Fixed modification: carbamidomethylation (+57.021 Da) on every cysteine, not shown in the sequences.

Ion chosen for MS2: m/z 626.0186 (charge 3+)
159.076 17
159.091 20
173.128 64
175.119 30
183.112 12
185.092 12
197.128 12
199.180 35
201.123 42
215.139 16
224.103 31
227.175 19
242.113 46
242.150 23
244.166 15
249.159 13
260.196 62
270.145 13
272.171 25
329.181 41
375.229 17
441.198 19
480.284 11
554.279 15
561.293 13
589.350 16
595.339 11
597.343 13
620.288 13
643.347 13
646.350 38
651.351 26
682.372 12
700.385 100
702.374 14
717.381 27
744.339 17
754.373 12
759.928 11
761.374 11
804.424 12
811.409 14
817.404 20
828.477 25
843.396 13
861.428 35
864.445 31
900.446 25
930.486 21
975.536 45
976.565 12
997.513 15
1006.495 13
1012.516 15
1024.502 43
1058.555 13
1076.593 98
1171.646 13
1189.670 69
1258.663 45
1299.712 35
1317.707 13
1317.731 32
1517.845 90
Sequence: GTTVSIQITFKPDLDIK (99%)
Modified residues: none
Elemental formula: C85H142N20O27
Calculated mass: 1875.0353 Da
Error: -0.7 ppm
Share of listed intensity explained: 44%
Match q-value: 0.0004
Source protein: MD-2-related lipid-recognition domain-containing protein (g.9919, A0A1B6GY04)
Precursor neutral mass: 1875.034 Da
Order not shown by the fragments: G1-T2, T3-V4, S5-I6, P12-L14, I16-K17
Explained peaks:
b2 159.076
b3-H2O 242.113
y2 260.196
internal-SIQ 329.181
y3 375.229
internal-PDLD 441.198
internal-PDLDI 554.279
y10++ 595.339
y6-H2O 682.372
y6 700.385
y7 828.477
y8 975.536
y9 1076.593
y10-H2O 1171.646
y10 1189.670
y11-H2O 1299.712
y11 1317.731
y13 1517.845

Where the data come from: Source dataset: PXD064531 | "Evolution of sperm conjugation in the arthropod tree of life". Sample conditions: organism: Cuerna striata; material: spermatostyles (pooled from several males); extract: SDS-PAGE gel slice, in-gel tryptic digest; fraction: gel slice 4. The protease here was trypsin. Analysis was carried out on Orbitrap Fusion Lumos.